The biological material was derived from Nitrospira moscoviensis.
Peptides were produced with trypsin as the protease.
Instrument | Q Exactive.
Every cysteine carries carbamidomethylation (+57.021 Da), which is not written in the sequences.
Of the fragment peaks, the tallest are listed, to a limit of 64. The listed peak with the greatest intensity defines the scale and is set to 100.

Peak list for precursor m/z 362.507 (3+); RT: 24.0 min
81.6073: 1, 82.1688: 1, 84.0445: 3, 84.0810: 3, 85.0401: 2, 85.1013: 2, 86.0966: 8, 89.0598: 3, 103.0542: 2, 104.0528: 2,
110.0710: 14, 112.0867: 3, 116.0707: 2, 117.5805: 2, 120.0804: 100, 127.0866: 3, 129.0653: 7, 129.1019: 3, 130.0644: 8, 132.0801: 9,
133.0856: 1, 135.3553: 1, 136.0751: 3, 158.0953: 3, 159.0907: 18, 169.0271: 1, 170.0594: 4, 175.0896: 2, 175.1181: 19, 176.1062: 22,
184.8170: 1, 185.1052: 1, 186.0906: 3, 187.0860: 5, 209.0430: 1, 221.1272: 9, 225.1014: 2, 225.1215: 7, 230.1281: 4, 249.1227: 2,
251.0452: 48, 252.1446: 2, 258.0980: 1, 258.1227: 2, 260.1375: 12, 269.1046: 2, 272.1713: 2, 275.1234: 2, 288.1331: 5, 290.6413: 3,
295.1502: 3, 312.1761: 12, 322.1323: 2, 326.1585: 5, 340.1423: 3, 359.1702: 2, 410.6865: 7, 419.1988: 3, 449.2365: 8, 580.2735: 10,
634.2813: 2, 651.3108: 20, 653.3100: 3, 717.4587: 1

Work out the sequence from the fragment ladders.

Since the precursor at m/z 362.507 has charge 3+, its neutral mass is 1084.499 Da.

y ladder (C-terminus first), start = water + proton (19.018):
y1 175.1181: +156.1003 = R
y2 312.1761: +137.0580 = H
y3 449.2365: +137.0604 = H
y4 580.2735: +131.0370 = M
y5 651.3108: +71.0373 = A
Beyond the last y ion, up to the whole peptide (MH+): 434.20 = a gap, left open

That gives <gap 434.20>AMHHR; these steps do not settle the rest.

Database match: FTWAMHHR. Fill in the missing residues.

434.20 = FTW (calculated 434.195)
The peptide's calculated mass is 1084.503 Da.

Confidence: 0.99
Ion assignments: y1 = 175.1181; y2 = 312.1761; y3 = 449.2365; y3^2 = 225.1215; y4 = 580.2735; y4^2 = 290.6413; y5 = 651.3108; y5^2 = 326.1585; y6^2 = 419.1988; b2 = 249.1227; y2-NH3 = 295.1502; y5-NH3 = 634.2813; y6-NH3^2 = 410.6865; a2 = 221.1272; int(WA-CO) = 230.1281; int(WA) = 258.1227; int(TW-CO) = 260.1375; int(MH) = 269.1046; int(HH) = 275.1234; int(TW) = 288.1331; int(AMH) = 340.1423; int(TWA) = 359.1702; Imm-M = 104.0528; Imm-H = 110.0710; Imm-R-NH3 = 112.0867; Imm-F = 120.0804; Imm-W = 159.0907